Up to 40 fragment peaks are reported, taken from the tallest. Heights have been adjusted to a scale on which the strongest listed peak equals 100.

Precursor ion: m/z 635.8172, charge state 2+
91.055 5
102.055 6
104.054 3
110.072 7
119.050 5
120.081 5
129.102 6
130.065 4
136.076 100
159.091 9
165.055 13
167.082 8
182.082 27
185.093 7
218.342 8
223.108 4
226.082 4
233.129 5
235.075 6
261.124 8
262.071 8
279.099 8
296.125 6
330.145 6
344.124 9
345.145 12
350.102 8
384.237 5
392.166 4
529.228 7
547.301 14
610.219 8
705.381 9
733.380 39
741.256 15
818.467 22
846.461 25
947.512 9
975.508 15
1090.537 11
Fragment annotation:
  182.082 y1
  296.125 y2
  384.237 b3
  547.301 b4
  733.380 b5
  846.461 b6
  975.508 b7
  279.099 y2-NH3
  705.381 a5
  818.467 a6
  947.512 a7
  102.055 Imm-E
  136.076 Imm-Y
  159.091 Imm-W
Proposed sequence: RVQYWIENY, probability 99%
Mods: none
Molecular formula: C60H83N15O16
Mass error: +4.4 ppm
Backbone bonds with an ion: 6 of 8
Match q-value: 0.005
Taxon: Homo sapiens
Neutral mass: 1269.620 Da
Residues whose order the peaks leave open: R1-Q3
Likely interfering peptide: M[Oxidation]SDPYMPSYY/2 at m/z 635.25, with b2 235.075, y2 345.145, b3 350.102, y4 529.228, b5 610.219, b6 741.256

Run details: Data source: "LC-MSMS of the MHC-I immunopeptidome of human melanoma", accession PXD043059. Species sampled: Homo sapiens. Sample details: extract: MHC class I immunoprecipitated peptides. Protease: none. Acquired on orbitrap.